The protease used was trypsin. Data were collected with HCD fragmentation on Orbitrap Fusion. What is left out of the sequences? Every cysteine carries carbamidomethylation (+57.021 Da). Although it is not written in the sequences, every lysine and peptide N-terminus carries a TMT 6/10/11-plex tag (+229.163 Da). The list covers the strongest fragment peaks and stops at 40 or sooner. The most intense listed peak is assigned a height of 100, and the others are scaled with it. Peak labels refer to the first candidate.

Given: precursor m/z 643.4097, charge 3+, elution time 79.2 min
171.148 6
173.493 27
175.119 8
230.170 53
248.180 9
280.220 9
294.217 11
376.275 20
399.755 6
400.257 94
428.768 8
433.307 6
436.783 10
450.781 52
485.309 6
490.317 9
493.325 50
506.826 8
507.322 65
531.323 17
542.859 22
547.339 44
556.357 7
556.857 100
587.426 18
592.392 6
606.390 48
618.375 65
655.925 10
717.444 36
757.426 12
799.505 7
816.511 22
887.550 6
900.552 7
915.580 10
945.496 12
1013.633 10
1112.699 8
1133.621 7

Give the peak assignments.
| m/z | ion |
|---|---|
| 230.17 | intact tag |
| 294.22 | b_1 2+ |
| 376.28 | y_1 |
| 400.26 | b_3 2+ |
| 450.78 | b_4 2+ |
| 490.32 | y_2 |
| 507.32 | b_5 2+ |
| 547.34 | y_3 |
| 556.36 | y_9-H2O 2+ |
| 556.86 | b_6 2+ |
| 587.43 | b_1 |
| 606.39 | b_7 2+ |
| 618.38 | y_4 |
| 655.93 | b_8 2+ |
| 717.44 | y_5 |
| 799.51 | b_3 |
| 816.51 | y_6 |
| 900.55 | b_4 |
| 915.58 | y_7 |
| 1013.63 | b_5 |
| 1112.70 | b_6 |

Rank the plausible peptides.
KPDTIVVVAGNK (99%)

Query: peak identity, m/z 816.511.
The peak at m/z 816.511 belongs to y_6, i.e. the last 6 residues (VVAGNK), charge 1+.